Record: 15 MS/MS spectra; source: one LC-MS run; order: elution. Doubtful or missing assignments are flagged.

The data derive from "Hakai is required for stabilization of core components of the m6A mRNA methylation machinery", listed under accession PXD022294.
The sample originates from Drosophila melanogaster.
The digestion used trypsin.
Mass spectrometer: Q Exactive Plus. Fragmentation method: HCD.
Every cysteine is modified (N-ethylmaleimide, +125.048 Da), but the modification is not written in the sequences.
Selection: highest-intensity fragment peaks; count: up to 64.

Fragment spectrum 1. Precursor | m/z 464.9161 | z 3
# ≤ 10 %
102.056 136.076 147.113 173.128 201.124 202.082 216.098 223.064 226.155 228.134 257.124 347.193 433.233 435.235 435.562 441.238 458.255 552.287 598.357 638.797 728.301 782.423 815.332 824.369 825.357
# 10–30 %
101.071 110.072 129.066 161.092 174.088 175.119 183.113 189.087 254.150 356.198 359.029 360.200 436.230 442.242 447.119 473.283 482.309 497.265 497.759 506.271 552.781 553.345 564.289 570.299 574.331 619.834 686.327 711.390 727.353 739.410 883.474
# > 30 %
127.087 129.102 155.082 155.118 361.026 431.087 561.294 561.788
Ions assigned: y1 +R (175.119) | y3 +QG (360.200) | y4 +I (473.283) | y5 +T (574.331) | y6 +H (711.390) | y6(2+) (356.198) | y7 +A (782.423) | y8 +T (883.474) | y8(2+) (442.242) | y9(2+) +Q (506.271) | y10(2+) +Q (570.299) | y11(2+) +V (619.834) | b2 +(+26.02)-AG (155.082) | b3 +V (254.150) | y6-18(2+) (347.193) | y8-18(2+) (433.233) | y9-18(2+) (497.265) | y9-17(2+) (497.759) | y10-18(2+) (561.294) | y10-17(2+) (561.788) | a2 (127.087) | a3 (226.155) | internal VQ (228.134) | internal QQ (257.124) | Q immonium (101.071) | H immonium (110.072)
Shortlist:
#1 (+26.02)-AGVQQTAHTIQGR	80%
#2 other	20%

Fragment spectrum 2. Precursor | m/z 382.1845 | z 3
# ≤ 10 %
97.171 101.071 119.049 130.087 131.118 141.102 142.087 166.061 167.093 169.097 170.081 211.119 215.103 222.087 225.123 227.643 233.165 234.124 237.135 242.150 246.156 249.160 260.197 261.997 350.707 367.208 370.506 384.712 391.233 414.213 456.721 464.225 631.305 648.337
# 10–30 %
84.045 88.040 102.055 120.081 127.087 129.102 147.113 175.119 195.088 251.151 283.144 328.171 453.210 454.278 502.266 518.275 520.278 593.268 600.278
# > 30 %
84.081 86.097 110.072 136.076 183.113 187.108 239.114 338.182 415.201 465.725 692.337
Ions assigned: y1 +R (175.119) | y2 +A (246.156) | y3 +W(+31.99) (464.225) | y4 +E (593.268) | y5 +V (692.337) | y6(2+) +H (415.201) | y7(2+) +T (465.725) | b2 +DV (215.103) | b4 +TH (453.210) | y7-18(2+) (456.721) | a1 (88.040) | a2 (187.108) | internal VTH (338.182) | E-18 immonium (84.045) | E immonium (102.055) | H immonium (110.072)
Shortlist:
#1 DVTHVEW(+31.99)AR	90%

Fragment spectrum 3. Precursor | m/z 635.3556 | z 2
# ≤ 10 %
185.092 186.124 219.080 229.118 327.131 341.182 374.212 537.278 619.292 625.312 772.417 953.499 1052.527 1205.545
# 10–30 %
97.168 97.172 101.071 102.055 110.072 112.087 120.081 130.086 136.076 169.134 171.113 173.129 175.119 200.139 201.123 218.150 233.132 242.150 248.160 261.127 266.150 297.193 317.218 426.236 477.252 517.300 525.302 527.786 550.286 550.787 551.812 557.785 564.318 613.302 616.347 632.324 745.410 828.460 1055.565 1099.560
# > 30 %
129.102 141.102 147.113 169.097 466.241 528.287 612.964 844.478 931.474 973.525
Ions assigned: y1 +K (147.113) | y2 +A (218.150) | y3 +V (317.218) | y5 +AE (517.300) | y6 +D (632.324) | y7 +I (745.410) | y8 +V (844.478) | y9 +E (973.525) | b2 +(+26.02)-AA (169.097) | b3 +K (297.193) | b4 +E (426.236) | b5 +V (525.302) | b9 (953.499) | b9(2+) (477.252) | y1-18 (129.102) | y1-17 (130.086) | y2-18 (200.139) | y2-17 (201.123) | a2 (141.102) | E immonium (102.055)
Shortlist:
#1 (+26.02)-AAKEVIDAEVAK	90%

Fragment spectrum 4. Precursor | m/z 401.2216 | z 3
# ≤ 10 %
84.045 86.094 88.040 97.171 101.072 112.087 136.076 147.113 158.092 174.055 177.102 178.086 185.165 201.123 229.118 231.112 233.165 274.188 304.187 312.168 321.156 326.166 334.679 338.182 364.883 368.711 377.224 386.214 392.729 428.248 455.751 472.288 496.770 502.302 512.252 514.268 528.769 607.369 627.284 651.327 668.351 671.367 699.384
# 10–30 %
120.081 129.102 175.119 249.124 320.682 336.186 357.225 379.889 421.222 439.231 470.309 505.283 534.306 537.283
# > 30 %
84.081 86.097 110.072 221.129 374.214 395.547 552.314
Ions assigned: y1 +R (175.119) | y2 +V (274.188) | y3 +M(+15.99) (421.222) | y4 +I (534.306) | y5 +H (671.367) | y5(2+) (336.186) | y6(2+) +L (392.729) | y7(2+) +A (428.248) | y8(2+) +W(+31.99) (537.283) | b5 (668.351) | b5(2+) (334.679) | b8(2+) +IM(+15.99)V (514.268) | y1-17 (158.092) | y3-64 (357.225) | y4-64 (470.309) | y5-64 (607.369) | y5-64(2+) (304.187) | y8-64(2+) (505.283) | y8-17(2+) (528.769) | b5-17 (651.327) | b5-17(2+) (326.166) | p-64(3+) (379.889) | p-17(3+) (395.547) | K-17 immonium (84.081) | L/I immonium (86.097) | H immonium (110.072) | R-17 immonium (112.087)
Shortlist:
#1 KW(+31.99)ALHIM(+15.99)VR	90%

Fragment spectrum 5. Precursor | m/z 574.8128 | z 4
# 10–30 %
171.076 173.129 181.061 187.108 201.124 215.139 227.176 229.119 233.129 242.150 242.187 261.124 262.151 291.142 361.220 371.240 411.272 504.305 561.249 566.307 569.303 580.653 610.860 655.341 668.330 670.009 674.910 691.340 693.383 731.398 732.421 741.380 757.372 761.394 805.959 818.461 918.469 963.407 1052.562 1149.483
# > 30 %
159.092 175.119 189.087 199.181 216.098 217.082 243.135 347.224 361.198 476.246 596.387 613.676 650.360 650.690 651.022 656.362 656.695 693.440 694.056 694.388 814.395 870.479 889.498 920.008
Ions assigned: y1 +R (175.119) | y3 +PV (371.240) | y5 +PK (596.387) | y6 +P (693.440) | y6(2+) (347.224) | y7(2+) +K (411.272) | y9(2+) +GE (504.305) | y11(2+) +NV (610.860) | y12(2+) +K (674.910) | y13(2+) +D (732.421) | y14(2+) +F (805.959) | y15(2+) +E (870.479) | y15(3+) (580.653) | y16(2+) +V (920.008) | y16(3+) (613.676) | y17(3+) +Q (656.362) | y18(3+) +I (694.056) | b2 +SQ(+0.98) (217.082) | b6-18 (668.330) | b19-18(2+) (1052.562) | a2 (189.087) | y17(3+) M+1 (656.695)
Shortlist:
#1 SQ(+0.98)IQVEFDKNVGEKPPKPVR	60%
#2 SQIQ(+0.98)VEFDKNVGEKPPKPVR	35%

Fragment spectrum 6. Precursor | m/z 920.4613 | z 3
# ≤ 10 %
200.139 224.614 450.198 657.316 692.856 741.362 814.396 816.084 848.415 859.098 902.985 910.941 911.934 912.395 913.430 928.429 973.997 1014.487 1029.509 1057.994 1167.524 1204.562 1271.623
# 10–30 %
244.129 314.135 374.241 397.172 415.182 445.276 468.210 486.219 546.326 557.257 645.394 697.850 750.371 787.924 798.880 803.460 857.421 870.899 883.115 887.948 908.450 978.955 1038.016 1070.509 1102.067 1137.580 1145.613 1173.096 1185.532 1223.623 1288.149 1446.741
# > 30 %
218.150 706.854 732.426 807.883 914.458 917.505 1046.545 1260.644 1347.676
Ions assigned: y2 +AK (218.150) | y4 +GV (374.241) | y5 +A (445.276) | y6 +T (546.326) | y7 +V (645.394) | y8 +S (732.426) | y9 +A (803.460) | y10 +N (917.505) | y11 +E (1046.545) | y12 +V (1145.613) | y13 +D (1260.644) | y14 +S (1347.676) | y15 +V (1446.741) | y16(2+) +K (787.924) | y21(2+) (1038.016) | y22(2+) +K (1102.067) | y23(2+) +A (1137.580) | y24(2+) +A (1173.096) | y25(2+) +T (1223.623) | y25(3+) (816.084) | y26(2+) +E (1288.149) | y26(3+) (859.098) | b3 +(+42.01)-AAE (314.135) | b4 +T (415.182) | b5 +A (486.219) | b6 +A (557.257) | b8 +KE (814.396) | b9 +N (928.429) | b11 +AA (1070.509) | b12 +D (1185.532) | b13(2+) +K (657.316) | b14(2+) +V (706.854) | b15(2+) +S (750.371) | b16(2+) +D (807.883) | b17(2+) +V (857.421) | b19(2+) +EN (978.955) | b20(2+) +A (1014.487) | b21(2+) +S (1057.994) | b26(2+) (1271.623) | y2-18 (200.139) | b4-18 (397.172) | b5-18 (468.210) | b12-18 (1167.524) | b14-18(2+) (697.850) | b15-18(2+) (741.362) | b16-18(2+) (798.880) | b17-18(2+) (848.415) | b18-17(2+) (913.430) | p-18(3+) (914.458) | internal DK (244.129)
Shortlist:
#1 (+42.01)-AAETAAKENAADKVSDVENASVTAGVAK	85%
#2 other	15%

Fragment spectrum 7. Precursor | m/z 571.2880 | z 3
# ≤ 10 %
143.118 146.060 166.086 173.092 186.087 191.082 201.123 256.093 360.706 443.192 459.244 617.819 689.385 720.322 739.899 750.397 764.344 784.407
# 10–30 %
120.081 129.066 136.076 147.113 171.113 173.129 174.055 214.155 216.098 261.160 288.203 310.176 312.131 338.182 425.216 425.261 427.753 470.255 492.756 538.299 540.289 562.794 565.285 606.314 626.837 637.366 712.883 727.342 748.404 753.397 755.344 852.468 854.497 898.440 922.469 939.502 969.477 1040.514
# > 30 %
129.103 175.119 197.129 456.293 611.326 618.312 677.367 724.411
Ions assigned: y1 +R (175.119) | y2 +L (288.203) | y3 +H (425.261) | y4 +D (540.289) | y5 +A (611.326) | y6 +I (724.411) | y7 +Q (852.468) | y8 +S (939.502) | y8(2+) (470.255) | y10(2+) +GQ (562.794) | y8-17 (922.469) | y11-18(2+) (617.819) | y11-17(2+) (618.312) | y12-17(2+) (727.342) | b3-17 (443.192) | b6-18 (755.344) | a2 (214.155) | p-18(3+) (565.285)
Shortlist:
#1 QIW(+31.99)QGQSQIADHLR	85%
#2 other	15%

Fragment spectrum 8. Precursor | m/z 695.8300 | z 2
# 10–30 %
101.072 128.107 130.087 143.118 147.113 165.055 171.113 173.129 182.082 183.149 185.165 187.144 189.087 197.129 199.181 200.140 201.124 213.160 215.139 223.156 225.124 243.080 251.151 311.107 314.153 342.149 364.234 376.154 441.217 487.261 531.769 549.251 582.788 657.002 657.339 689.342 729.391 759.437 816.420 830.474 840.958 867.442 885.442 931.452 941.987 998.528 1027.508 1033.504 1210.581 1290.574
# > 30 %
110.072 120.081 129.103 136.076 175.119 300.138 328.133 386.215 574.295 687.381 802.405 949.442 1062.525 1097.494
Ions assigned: y1 +R (175.119) | y3 +PN (386.215) | y4 +T (487.261) | y5 +S (574.295) | y6 +I (687.381) | y7 +D (802.405) | y8 +M(+15.99) (949.442) | y9 +L (1062.525) | y9(2+) (531.769) | y10 +C (1290.574) | b2 +VC (328.133) | b3 +L (441.217) | y8-64 (885.442) | y9-64 (998.528) | a2 (300.138) | internal LM(+15.99)D (376.154)
Shortlist:
#1 VCLM(+15.99)DISTPNR at M+1	99%

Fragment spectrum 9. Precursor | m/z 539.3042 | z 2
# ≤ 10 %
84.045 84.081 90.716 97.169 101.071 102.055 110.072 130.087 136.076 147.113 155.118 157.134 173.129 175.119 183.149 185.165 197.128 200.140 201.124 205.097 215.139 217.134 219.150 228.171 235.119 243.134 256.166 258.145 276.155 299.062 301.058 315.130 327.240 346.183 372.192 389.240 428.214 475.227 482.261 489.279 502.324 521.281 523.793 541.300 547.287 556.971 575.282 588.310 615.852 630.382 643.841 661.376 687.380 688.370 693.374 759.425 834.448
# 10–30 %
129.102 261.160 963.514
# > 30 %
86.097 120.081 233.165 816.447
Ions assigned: y1 +K (147.113) | y2 +E (276.155) | y3 +I (389.240) | y4 +I (502.324) | y5 +Q (630.382) | y6 +E (759.425) | y7 +G (816.447) | y8 +F (963.514) | y8(2+) (482.261) | b2 +IF (261.160) | b5 +GEQ (575.282) | b6 +I (688.370) | y1-18 (129.102) | y1-17 (130.087) | y2-18 (258.145) | a2 (233.165) | a5 (547.287) | internal FG (205.097) | internal IE-28 (215.139) | internal IE (243.134) | internal GEQ (315.130) | internal GEQI (428.214) | E-18 immonium (84.045) | K-17 immonium (84.081) | L/I immonium (86.097) | Q immonium (101.071) | E immonium (102.055) | F immonium (120.081)
Shortlist:
#1 IFGEQIIEK at M+1	99%

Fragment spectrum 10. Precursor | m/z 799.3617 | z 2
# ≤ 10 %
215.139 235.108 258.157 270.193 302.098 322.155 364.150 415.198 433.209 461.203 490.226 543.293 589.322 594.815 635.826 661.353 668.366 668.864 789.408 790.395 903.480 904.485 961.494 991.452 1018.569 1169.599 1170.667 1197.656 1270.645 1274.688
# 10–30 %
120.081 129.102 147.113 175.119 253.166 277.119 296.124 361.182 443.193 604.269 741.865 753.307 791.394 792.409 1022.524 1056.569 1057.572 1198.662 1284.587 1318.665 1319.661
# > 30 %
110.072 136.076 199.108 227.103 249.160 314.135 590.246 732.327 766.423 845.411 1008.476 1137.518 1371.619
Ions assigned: y1 +R (175.119) | y3 +GE (361.182) | y4 +E (490.226) | y5 +N (604.269) | y6 +Q (732.327) | y7 +L (845.411) | y8 +Y (1008.476) | y9 +E (1137.518) | y10 +F (1284.587) | y11 +S (1371.619) | b2 +(+26.02)-EA (227.103) | b3 +S (314.135) | b4 +F (461.203) | b5 +E (590.246) | b6 +Y (753.307) | y8-17 (991.452) | b3-18 (296.124) | b4-18 (443.193) | a2 (199.108) | a4 (433.209) | internal SF (235.108) | internal FE (277.119) | internal SFE (364.150) | F immonium (120.081) | Y immonium (136.076)
Shortlist:
#1 (+26.02)-EASFEYLQNEGER	90%

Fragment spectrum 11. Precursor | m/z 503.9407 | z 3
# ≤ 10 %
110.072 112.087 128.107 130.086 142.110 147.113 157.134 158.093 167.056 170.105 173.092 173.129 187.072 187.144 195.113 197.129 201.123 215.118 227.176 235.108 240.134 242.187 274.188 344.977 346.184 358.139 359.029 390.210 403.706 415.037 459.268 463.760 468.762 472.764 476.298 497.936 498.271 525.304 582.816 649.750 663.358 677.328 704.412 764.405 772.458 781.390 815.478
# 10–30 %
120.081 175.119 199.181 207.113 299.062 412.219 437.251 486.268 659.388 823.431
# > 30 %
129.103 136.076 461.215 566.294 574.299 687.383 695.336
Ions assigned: y1 +R (175.119) | y2 +V (274.188) | y3 +Y (437.251) | y4 +E (566.294) | y5 +E (695.336) | y6 +K (823.431) | y6(2+) (412.219) | y7(2+) +L (468.762) | y8(2+) +I (525.304) | y9(2+) +D (582.816) | b2 +(+42.01)-RF (346.184) | b3 +D (461.215) | b4 +I (574.299) | b5 +L (687.383) | b6 +K (815.478) | b7(2+) +E (472.764) | y1-17 (158.093) | y5-18 (677.328) | y6-17(2+) (403.706) | b7-18(2+) (463.760) | a5 (659.388) | p-18(3+) (497.936) | internal IL-28 (199.181) | internal IL (227.176) | internal LK (242.187) | R-17 immonium (112.087) | F immonium (120.081) | Y immonium (136.076) | p-18(3+) M+1 (498.271)
Shortlist:
#1 (+42.01)-RFDILKEEYVR	80%
#2 other	20%

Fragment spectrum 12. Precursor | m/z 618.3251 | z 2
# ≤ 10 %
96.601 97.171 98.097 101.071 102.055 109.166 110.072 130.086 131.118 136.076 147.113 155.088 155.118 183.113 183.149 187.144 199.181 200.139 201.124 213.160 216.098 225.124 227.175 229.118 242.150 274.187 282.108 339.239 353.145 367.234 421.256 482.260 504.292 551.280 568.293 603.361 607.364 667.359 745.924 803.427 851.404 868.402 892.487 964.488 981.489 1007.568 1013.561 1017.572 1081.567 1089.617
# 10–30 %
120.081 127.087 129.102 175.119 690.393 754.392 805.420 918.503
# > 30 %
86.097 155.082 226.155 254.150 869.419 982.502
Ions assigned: y1 +R (175.119) | y2 +V (274.187) | y3 +F (421.256) | y4 +M(+15.99) (568.293) | y5 +V (667.359) | y6 +S (754.392) | y7 +D (869.419) | y8 +L (982.502) | y9 +V (1081.567) | b2 +(+26.02)-AG (155.082) | b3 +V (254.150) | b4 +L (367.234) | b5 +D (482.260) | y4-64 (504.292) | y5-64 (603.361) | y6-64 (690.393) | y7-64 (805.420) | y7-18 (851.404) | y8-64 (918.503) | y8-18 (964.488) | y9-64 (1017.572) | b6-18 (551.280) | a2 (127.087) | a3 (226.155) | a4 (339.239) | internal LD-28 (201.124) | internal VL (213.160) | internal LD (229.118) | L/I immonium (86.097) | F immonium (120.081)
Shortlist:
#1 (+26.02)-AGVLDSVM(+15.99)FVR	85%
#2 other	15%

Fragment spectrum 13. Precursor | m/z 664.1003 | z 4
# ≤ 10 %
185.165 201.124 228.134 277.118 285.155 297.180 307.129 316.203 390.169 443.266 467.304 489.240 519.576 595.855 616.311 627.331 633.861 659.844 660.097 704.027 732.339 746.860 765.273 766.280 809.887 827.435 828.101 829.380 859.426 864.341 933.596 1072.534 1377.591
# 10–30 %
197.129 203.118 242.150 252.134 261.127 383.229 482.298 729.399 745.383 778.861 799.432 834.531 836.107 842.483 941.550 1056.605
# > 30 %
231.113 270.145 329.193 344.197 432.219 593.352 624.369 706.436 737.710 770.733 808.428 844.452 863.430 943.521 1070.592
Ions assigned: y5 (593.352) | y5(2+) (297.180) | y6 +L (706.436) | y7 +K (834.531) | y8 +V (933.596) | y8(2+) (467.304) | y10(2+) +QE (595.855) | y17(3+) (704.027) | y18(3+) +T (737.710) | y19(3+) +V (770.733) | y20(3+) +L (808.428) | y21(3+) +G (827.435) | b2 +(+26.02)-FG (231.113) | b3 +L (344.197) | b4 +V (443.266) | b9 (1072.534) | b12(2+) +FED (732.339) | a2 (203.118) | a3 (316.203) | p-17(4+) (659.844) | internal VT (201.124) | internal EF (277.118) | p-17(4+) M+1 (660.097)
Shortlist:
#1 (+26.02)-FGLVTNREEFEDQEVKLPAHLR	85%
#2 other	15%

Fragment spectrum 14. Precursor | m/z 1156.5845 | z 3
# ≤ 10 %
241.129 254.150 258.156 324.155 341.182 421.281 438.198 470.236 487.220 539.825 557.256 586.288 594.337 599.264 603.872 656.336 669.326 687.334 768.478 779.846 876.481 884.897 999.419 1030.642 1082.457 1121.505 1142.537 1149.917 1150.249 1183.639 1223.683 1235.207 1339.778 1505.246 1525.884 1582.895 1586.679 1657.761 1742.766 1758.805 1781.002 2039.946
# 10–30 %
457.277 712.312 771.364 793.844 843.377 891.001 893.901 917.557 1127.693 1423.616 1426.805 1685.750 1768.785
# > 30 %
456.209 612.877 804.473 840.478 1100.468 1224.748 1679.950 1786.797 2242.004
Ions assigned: y4 (457.277) | y5 +H (594.337) | y7 +PL (804.473) | y8 +L (917.557) | y9 +I (1030.642) | y10 +P (1127.693) | y11 +P (1224.748) | y11(2+) (612.877) | y12 +D (1339.778) | y13 +S (1426.805) | y14 +V (1525.884) | y15 +G (1582.895) | y16 +P (1679.950) | y16(2+) (840.478) | y17 +T (1781.002) | y17(2+) (891.001) | y22(2+) (1183.639) | b2 +TR (258.156) | b4 +PD (470.236) | b6 +SV (656.336) | b7 +D (771.364) | b8 +C (999.419) | b9 +T (1100.468) | b10(2+) +P (599.264) | b12 +PE (1423.616) | b12(2+) (712.312) | b13 +Y (1586.679) | b13(2+) (793.844) | b14 +V (1685.750) | b14(2+) (843.377) | b15 +T (1786.797) | b15(2+) (893.901) | b18 +PGV (2039.946) | b20 +SD (2242.004) | b20(2+) (1121.505) | b27(2+) (1505.246) | b2-17 (241.129) | b9-18 (1082.457) | b15-18 (1768.785) | b15-18(2+) (884.897) | a14 (1657.761) | a15 (1758.805) | p-18(3+) (1149.917) | p-17(3+) (1150.249) | internal PGV (254.150) | internal PPE (324.155) | internal PGVS (341.182) | internal PPIL (421.281) | internal PGVSD (456.209) | internal PPEY (487.220) | internal PPEYV (586.288) | internal PPEYVT (687.334)
Shortlist:
#1 TRPDSVDCTPPEYVTPGVSDPPILPLHPNVK at M+2	99%

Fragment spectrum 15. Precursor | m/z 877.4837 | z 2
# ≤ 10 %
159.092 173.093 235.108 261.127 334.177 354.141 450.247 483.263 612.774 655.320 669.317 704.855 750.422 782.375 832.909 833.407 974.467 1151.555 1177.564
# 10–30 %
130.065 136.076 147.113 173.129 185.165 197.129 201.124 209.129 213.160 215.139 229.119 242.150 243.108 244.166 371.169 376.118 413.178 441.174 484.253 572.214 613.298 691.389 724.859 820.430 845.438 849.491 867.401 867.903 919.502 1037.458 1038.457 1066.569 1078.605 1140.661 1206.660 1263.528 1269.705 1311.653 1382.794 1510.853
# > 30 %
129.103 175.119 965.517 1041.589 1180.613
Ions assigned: y1 +K (147.113) | y8 (1041.589) | y9 +V (1140.661) | y10 +E (1269.705) | y11 +L (1382.794) | y12 +Q (1510.853) | b2 +NQ (243.108) | b3 +Q (371.169) | b4 +L (484.253) | b5 +E (613.298) | y1-18 (129.103) | b3-17 (354.141) | Y immonium (136.076)
Shortlist:
#1 NQQLEVPFIAFYRK at M+1	80%
#2 other	20%